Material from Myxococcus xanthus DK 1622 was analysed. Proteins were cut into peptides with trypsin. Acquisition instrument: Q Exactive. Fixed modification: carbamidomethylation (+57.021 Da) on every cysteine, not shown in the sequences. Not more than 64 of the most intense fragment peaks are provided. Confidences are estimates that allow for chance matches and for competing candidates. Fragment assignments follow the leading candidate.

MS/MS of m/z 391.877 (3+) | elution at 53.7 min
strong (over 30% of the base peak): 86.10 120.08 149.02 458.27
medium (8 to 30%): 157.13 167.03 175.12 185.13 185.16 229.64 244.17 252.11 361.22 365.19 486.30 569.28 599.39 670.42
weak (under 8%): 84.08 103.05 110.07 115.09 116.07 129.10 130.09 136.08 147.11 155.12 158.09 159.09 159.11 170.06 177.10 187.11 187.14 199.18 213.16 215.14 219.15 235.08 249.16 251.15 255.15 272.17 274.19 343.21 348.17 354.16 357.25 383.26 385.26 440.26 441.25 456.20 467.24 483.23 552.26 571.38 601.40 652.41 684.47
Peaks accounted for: 175.12 -> y1, 274.19 -> y2, 361.22 -> y3, 458.27 -> y4, 229.64 -> y4 2+, 252.11 -> b2, 365.19 -> b3, 569.28 -> b5, 158.09 -> y1-NH3, 343.21 -> y3-H2O, 440.26 -> y4-H2O, 441.25 -> y4-NH3, 235.08 -> b2-NH3, 348.17 -> b3-NH3, 552.26 -> b5-NH3, 159.11 -> int(SV-CO), 187.11 -> int(SV), 251.15 -> int(HI), 86.10 -> Imm-L/I, 110.07 -> Imm-H, 120.08 -> Imm-F
Leading candidate: NHIFGFPSVR (prob. 99%)
PTMs: none
Chemical formula: C55H80N16O13
Calculated mass: 1172.6091 Da
Share of listed intensity explained: 50%
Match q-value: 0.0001
From protein: Glycosyl transferase, group 1 (MXAN_7441, Q1CVM7)
Residues: 366-375
Taxon: Myxococcus xanthus
Precursor neutral mass: 1172.609 Da
Probably mixed in: LALTIPR, 2+, precursor 392.26. Ions: 185.13 -> b2, 272.17 -> y2, 385.26 -> y3, 486.30 -> y4, 599.39 -> y5, 670.42 -> y6